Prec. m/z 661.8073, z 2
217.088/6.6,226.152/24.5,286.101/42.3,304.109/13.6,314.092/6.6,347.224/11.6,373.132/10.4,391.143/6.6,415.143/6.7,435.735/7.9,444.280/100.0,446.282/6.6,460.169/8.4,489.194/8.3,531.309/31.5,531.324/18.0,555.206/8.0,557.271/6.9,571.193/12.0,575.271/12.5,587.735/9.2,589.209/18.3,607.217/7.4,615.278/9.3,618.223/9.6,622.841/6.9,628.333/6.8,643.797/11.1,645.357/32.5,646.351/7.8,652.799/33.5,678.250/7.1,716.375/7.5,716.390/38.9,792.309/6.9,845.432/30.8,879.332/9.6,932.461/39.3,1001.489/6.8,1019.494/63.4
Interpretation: SSESSEANSPKSI
Certainty: high, 99%
Theoretical neutral mass: 1321.5998 Da
Matched intensity: 78%
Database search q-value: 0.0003
Protein: Seminal vesicle secretory protein 6 (Svs6, Q64356)
Species: Mus musculus
Identified fragments:
226.152,int. PK
286.101,b3-H2O
304.109,b3
347.224,y3
373.132,b4-H2O
391.143,b4
444.280,y4
460.169,b5-H2O
531.309,y5
587.735,b12-NH3++
589.209,b6-H2O
607.217,b6
628.333,y6-NH3
645.357,y6
652.799,precursor-H2O++
678.250,b7
716.390,y7
845.432,y8
879.332,b9
932.461,y9
1001.489,y10-H2O
1019.494,y10

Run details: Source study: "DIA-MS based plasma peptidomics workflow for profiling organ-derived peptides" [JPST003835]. Organism: Mus musculus. Sample preparation did not include digestion with a protease. What were the spectra measured on? timsTOF HT.